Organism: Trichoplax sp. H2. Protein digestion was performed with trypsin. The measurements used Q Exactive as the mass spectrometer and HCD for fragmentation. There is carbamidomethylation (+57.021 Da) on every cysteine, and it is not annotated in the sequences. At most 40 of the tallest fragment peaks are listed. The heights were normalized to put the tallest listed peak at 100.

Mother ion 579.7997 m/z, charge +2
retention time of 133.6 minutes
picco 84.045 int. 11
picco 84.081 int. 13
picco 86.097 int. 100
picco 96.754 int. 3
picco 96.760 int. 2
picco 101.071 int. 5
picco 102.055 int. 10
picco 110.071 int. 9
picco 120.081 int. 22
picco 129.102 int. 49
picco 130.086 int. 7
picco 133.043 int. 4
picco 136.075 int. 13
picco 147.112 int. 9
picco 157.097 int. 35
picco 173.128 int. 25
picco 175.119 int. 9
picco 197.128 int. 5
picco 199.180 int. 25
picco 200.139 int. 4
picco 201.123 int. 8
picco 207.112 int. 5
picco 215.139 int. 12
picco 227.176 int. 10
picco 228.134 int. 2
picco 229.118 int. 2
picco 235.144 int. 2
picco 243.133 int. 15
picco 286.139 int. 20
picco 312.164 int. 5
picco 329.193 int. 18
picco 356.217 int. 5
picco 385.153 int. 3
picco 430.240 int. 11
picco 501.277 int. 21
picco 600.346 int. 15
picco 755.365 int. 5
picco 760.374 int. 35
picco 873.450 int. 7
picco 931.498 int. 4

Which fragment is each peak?
175.119 y1 +R
329.193 y3 +PG
430.240 y4 +T
501.277 y5 +A
600.346 y6 +V
760.374 y7 +C
157.097 b2 +GV
286.139 b3 +E
312.164 y3-NH3
129.102 a2
201.123 internal VE-CO
215.139 internal EI-CO
229.118 internal VE
243.133 internal EI
84.045 E-H2O immonium
86.097 L/I immonium
102.055 E immonium
133.043 C(cam) immonium

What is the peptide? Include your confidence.
1. GVEICVATPGR, probability 99%

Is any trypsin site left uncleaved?
Missed sites: 0.